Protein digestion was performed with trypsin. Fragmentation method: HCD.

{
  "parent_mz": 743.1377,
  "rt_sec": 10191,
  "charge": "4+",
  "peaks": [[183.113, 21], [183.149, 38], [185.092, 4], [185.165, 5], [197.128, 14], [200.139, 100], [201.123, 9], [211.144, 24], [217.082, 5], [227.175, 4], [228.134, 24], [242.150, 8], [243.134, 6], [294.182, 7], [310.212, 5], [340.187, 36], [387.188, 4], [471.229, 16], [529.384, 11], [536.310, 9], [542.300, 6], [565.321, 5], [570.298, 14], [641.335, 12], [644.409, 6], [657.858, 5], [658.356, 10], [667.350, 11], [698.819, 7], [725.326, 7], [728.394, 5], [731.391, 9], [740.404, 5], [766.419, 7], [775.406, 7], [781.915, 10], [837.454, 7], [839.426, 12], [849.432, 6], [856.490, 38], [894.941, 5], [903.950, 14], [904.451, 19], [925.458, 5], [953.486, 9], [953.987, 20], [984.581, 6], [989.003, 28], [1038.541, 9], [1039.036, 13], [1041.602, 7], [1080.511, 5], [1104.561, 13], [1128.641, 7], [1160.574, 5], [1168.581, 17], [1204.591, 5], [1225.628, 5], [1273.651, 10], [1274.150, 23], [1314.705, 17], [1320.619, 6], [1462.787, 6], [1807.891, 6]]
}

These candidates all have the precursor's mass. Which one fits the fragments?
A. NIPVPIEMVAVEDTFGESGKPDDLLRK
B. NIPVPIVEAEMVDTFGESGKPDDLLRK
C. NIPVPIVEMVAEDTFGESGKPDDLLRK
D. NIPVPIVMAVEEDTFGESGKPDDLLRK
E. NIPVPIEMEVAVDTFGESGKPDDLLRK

Pick A, NIPVPIEMVAVEDTFGESGKPDDLLRK.

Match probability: 99%
Annotation: 529.38 y4, 644.41 y5, 856.49 y7, 984.58 y8, 1041.60 y9, 1128.64 y10, 1314.71 y12, 657.86 y12(2+), 731.39 y13(2+), 781.92 y14(2+), 839.43 y15(2+), 903.95 y16(2+), 953.49 y17(2+), 989.00 y18(2+), 1038.54 y19(2+), 1168.58 y21(2+), 1273.65 y23(2+), 849.43 y23(3+), 228.13 b2, 894.94 y16-H2O(2+), 200.14 a2, 183.15 int. IP-CO, 197.13 int. PV, 211.14 int. IP, 217.08 int. DT, 227.18 int. LL, 243.13 int. IE, 294.18 int. PVP, 310.21 int. IPV, 340.19 int. PIE, 471.23 int. PIEM, 536.31 int. PVPIE, 570.30 int. PIEMV, 641.34 int. PIEMVA, 667.35 int. PVPIEM, 904.45 y16(2+) 13C, 1039.04 y19(2+) 13C, 1274.15 y23(2+) 13C